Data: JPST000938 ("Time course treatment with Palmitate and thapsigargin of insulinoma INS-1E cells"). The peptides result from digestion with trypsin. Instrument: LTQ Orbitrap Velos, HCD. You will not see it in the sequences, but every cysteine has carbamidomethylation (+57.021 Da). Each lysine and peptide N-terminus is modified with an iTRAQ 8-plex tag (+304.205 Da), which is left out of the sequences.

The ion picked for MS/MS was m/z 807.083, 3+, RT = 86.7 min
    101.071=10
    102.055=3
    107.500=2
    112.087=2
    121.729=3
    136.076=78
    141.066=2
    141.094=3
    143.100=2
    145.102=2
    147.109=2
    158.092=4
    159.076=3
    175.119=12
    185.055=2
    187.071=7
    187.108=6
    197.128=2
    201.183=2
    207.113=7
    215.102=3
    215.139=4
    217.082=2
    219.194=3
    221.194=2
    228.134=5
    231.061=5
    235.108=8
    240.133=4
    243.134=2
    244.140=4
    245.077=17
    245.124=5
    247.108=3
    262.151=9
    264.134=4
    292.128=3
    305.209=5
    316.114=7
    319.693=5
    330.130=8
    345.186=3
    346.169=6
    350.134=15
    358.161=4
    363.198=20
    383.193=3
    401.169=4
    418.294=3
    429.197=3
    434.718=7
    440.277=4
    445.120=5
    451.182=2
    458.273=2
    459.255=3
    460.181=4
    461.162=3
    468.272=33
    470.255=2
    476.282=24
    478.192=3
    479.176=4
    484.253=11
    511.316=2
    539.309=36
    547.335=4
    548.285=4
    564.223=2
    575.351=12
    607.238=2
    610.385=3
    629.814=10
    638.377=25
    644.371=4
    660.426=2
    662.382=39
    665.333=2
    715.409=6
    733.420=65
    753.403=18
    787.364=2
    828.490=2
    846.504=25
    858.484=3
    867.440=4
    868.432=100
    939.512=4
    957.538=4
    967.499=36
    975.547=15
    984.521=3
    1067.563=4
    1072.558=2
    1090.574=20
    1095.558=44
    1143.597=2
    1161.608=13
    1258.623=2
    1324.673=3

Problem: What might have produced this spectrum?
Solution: YAVDDVQYADEIASVLTSR
Posterior probability: 99%

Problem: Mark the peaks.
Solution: 175.119 is y1, 262.151 is y2, 363.198 is y3, 476.282 is y4, 575.351 is y5, 662.382 is y6, 733.420 is y7, 846.504 is y8, 975.547 is y9, 1090.574 is y10, 1161.608 is y11, 1324.673 is y12, 468.272 is b1, 539.309 is b2, 638.377 is b3, 753.403 is b4, 868.432 is b5, 967.499 is b6, 1095.558 is b7, 1258.623 is b8, 158.092 is y1-NH3, 244.140 is y2-H2O, 245.124 is y2-NH3, 345.186 is y3-H2O, 346.169 is y3-NH3, 458.273 is y4-H2O, 459.255 is y4-NH3, 644.371 is y6-H2O, 715.409 is y7-H2O, 828.490 is y8-H2O, 957.538 is y9-H2O, 1072.558 is y10-H2O, 1143.597 is y11-H2O, 440.277 is a1, 511.316 is a2, 610.385 is a3, 939.512 is a6, 1067.563 is a7, 141.066 is int AS-H2O, 159.076 is int AS, 187.071 is int AD, 187.108 is int SV, 197.128 is int LT-H2O, 207.113 is int YA-CO, 215.102 is int VD, 215.139 is int LT, 217.082 is int DE-CO, 228.134 is int VQ, 231.061 is int DD, 235.108 is int YA, 243.134 is int EI, 245.077 is int DE, 264.134 is int QY-CO, 292.128 is int QY, 316.114 is int ADE, 330.130 is int VDD, 350.134 is int YAD, 358.161 is int DEI, 401.169 is int AVDD, 429.197 is int VDDV, 478.192 is int QYAD, 479.176 is int YADE, 101.071 is imm Q, 102.055 is imm E, 112.087 is imm R-NH3, 136.076 is imm Y, 305.209 is cleaved tag

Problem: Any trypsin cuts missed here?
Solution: There are none.

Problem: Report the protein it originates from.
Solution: Xaa-Pro dipeptidase (Pepd, Q5I0D7, Rattus norvegicus), residues 121 to 139.

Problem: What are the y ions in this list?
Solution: y1, y2, y3, y4, y5, y6, y7, y8, y9, y10, y11 and y12.

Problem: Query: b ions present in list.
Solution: b1, b2, b3, b4, b5, b6, b7 and b8.